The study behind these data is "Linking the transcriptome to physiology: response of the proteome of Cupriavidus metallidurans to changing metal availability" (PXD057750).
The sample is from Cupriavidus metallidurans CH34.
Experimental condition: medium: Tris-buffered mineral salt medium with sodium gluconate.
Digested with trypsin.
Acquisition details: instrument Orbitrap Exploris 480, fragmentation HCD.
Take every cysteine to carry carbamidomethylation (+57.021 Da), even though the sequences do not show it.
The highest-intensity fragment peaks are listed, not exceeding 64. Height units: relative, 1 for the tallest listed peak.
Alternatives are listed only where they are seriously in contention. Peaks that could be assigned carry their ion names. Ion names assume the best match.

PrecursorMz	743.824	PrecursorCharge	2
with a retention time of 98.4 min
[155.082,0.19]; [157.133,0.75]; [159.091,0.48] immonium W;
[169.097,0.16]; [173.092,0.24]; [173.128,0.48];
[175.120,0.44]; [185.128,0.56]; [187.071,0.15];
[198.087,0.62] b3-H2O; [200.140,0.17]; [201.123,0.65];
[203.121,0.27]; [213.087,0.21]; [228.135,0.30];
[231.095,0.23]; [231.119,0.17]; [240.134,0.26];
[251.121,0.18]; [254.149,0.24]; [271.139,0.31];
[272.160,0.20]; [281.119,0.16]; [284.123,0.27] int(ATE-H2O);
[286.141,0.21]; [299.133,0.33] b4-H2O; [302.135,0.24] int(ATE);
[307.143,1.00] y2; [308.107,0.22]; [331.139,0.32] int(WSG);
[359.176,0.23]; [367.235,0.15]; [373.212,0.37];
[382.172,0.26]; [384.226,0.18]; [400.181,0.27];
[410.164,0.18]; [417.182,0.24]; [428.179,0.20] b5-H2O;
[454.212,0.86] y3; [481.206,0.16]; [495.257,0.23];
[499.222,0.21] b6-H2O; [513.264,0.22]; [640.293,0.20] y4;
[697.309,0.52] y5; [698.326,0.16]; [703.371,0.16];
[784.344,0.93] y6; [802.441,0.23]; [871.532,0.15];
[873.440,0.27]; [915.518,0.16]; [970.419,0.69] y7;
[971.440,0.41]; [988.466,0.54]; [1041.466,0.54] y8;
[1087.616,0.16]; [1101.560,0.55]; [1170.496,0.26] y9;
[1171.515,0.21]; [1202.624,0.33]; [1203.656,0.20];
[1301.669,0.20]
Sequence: GSATEAWSGWFCK
Assignment confidence: 99%
Next best: nothing close
Theoretical neutral mass: 1485.6347 Da; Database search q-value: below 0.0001; Species: Cupriavidus metallidurans; Observed mass: 1485.633 Da; Order not shown by the fragments: G1-T4, C12-K13